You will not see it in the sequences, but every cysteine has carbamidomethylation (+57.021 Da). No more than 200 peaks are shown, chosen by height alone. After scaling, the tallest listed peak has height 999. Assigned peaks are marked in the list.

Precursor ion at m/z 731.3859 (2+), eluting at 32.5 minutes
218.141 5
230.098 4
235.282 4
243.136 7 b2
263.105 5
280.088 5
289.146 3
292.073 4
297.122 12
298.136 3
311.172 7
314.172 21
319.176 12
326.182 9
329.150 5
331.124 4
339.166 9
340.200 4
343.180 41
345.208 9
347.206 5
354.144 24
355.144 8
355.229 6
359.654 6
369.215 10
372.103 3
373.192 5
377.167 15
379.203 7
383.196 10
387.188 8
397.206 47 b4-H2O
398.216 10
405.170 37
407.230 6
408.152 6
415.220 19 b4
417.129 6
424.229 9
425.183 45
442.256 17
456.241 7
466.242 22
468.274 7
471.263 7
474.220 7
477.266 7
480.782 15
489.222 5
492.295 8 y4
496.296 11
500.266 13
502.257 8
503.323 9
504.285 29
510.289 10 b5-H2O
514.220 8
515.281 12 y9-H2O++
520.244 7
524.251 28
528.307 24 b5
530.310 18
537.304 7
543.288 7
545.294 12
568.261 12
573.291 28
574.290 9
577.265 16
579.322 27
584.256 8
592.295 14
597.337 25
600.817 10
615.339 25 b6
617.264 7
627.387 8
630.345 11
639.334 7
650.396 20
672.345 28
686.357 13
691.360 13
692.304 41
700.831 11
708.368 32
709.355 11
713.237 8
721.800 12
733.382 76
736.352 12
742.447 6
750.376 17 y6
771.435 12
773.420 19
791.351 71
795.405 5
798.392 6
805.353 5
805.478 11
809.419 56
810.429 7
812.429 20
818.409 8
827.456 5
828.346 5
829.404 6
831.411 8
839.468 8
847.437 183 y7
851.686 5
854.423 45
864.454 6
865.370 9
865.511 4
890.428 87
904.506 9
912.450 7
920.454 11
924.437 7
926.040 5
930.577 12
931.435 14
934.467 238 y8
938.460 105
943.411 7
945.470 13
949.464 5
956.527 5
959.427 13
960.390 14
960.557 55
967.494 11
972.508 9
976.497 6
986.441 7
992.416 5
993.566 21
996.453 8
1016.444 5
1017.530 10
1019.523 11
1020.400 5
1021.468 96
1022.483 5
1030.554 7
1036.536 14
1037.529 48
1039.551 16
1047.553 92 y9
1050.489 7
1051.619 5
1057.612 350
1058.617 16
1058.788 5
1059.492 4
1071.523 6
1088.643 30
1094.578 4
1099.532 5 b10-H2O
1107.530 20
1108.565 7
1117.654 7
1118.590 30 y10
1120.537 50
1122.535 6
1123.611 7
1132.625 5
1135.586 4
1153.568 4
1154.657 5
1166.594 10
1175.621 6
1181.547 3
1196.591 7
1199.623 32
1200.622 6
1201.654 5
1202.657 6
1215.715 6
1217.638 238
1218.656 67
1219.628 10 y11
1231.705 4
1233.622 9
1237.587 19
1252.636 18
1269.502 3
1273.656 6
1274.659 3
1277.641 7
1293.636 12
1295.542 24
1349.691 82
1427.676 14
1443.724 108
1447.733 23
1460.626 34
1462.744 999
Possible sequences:
1) ELTALSPEEFVAR	0.99
Mods: none | Molecular formula: C65H104N16O22 | Monoisotopic mass: 1460.7511 Da | Precursor error: +4.2 ppm | Matched intensity: 14% | Order not shown by the fragments: E1-L2, F10-R13

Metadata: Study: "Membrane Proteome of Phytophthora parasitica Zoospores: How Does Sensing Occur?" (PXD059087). Derived from Phytophthora nicotianae. Protease for the digest: trypsin. Instrument | timsTOF Pro.